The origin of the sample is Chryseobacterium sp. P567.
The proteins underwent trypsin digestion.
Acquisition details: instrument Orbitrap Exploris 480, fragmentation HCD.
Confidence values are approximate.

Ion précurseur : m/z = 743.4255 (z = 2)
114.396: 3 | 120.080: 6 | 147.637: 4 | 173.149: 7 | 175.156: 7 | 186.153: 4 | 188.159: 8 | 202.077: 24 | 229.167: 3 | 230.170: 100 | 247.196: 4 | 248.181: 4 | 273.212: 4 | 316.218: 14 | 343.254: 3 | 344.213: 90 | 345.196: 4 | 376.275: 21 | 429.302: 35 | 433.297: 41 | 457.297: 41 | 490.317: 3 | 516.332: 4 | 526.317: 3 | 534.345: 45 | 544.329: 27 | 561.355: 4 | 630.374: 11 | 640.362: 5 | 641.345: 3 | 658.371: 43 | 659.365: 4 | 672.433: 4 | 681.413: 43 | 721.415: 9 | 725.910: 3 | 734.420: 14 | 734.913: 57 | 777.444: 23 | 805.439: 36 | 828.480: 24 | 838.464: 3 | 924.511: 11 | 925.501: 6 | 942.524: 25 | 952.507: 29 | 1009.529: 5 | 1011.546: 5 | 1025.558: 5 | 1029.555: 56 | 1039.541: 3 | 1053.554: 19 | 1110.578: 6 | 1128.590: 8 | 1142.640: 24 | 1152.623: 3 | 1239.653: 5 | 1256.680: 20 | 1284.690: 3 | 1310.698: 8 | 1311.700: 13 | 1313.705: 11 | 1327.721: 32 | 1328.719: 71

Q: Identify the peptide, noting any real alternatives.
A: (+229.16)-NISNFFTGK(+229.16) (very strong, 99%)

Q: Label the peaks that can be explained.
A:
- 376.275: y(1) +K(+229.16)
- 433.297: y(2) +G
- 534.345: y(3) +T
- 681.413: y(4) +F
- 828.480: y(5) +F
- 942.524: y(6) +N
- 1029.555: y(7) +S
- 1142.640: y(8) +I
- 344.213: b(1) +(+229.16)-N
- 457.297: b(2) +I
- 544.329: b(3) +S
- 658.371: b(4) +N
- 805.439: b(5) +F
- 952.507: b(6) +F
- 1053.554: b(7) +T
- 1110.578: b(8) +G
- 924.511: y(6)-H2O
- 925.501: y(6)-NH3
- 1011.546: y(7)-H2O
- 526.317: b(3)-H2O
- 640.362: b(4)-H2O
- 641.345: b(4)-NH3
- 316.218: a(1)
- 429.302: a(2)
- 516.332: a(3)
- 630.374: a(4)
- 777.444: a(5)
- 1025.558: a(7)
- 734.420: precursor-H2O 2+
- 734.913: precursor-NH3 2+
- 120.080: Imm-F
- 230.170: tag ion

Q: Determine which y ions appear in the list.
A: y1, y2, y3, y4, y5, y6, y7 and y8.

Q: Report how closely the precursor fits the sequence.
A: Computed m/z 743.4269, giving -1.9 ppm error.

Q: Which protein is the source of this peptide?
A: Leucyl aminopeptidase family protein (EU348_07515, A0A411DL26, Chryseobacterium indologenes), residues 33 to 41.

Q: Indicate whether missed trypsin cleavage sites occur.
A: Missed cleavages: none.